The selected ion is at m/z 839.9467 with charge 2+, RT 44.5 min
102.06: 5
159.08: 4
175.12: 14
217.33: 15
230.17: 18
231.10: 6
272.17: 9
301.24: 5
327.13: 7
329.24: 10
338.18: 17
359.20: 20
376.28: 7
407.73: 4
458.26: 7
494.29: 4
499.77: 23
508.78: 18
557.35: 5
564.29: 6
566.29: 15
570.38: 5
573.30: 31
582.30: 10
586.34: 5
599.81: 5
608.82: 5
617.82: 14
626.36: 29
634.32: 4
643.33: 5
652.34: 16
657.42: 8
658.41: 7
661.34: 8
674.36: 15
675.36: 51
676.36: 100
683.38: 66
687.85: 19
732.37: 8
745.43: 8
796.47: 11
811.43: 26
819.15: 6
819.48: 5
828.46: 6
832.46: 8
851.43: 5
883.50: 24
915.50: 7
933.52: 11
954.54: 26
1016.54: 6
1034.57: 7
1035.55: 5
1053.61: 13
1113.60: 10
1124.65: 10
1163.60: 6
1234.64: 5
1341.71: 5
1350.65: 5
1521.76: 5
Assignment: [+229.1629]-VQELEGLDVEYR - 0.90
PTMs: a TMT 6/10/11-plex tag on the N-terminus
Molecular formula: C71[13C]4H120N17[15N]O25
Error: +0.7 ppm
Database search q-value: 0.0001
Source protein: CAP-Gly domain-containing linker protein 2 (Clip2, O55156)
Residues: 732-743
Measured neutral mass: 1677.879 Da
Peak assignments: {"102.06": "imm E", "175.12": "y1", "230.17": "cleaved tag", "301.24": "a1", "329.24": "b1", "338.18": "y2", "566.29": "y4", "586.34": "b3", "828.46": "b5", "851.43": "y7", "1113.60": "b8", "1341.71": "b10", "1350.65": "y11"}
Probably co-isolated: [+229.1629]-VVETSSTTEASAAVASLGPAVSPR [z=3] - y2 272.17, y3 359.20, b3 557.35, y6 626.36, y7 683.38, b5 745.43, y8 796.47, b6 832.46, y9 883.50, b7 933.52, y10 954.54, y11 1053.61, y12 1124.65, b9 1163.60, b10 1234.64

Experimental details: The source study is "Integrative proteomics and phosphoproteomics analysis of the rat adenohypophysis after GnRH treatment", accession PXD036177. Sampled organism(s): Rattus norvegicus. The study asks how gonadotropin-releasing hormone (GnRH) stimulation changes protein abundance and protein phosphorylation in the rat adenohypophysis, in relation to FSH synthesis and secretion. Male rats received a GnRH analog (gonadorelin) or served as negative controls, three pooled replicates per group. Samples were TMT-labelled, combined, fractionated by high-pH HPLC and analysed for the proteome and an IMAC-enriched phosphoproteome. Conditions of this sample: material: adenohypophysis; multiplexed conditions: negative control and GnRH (gonadorelin) treated. The digest was prepared with trypsin. Spectra were acquired by HCD fragmentation; the instrument was Q Exactive HF.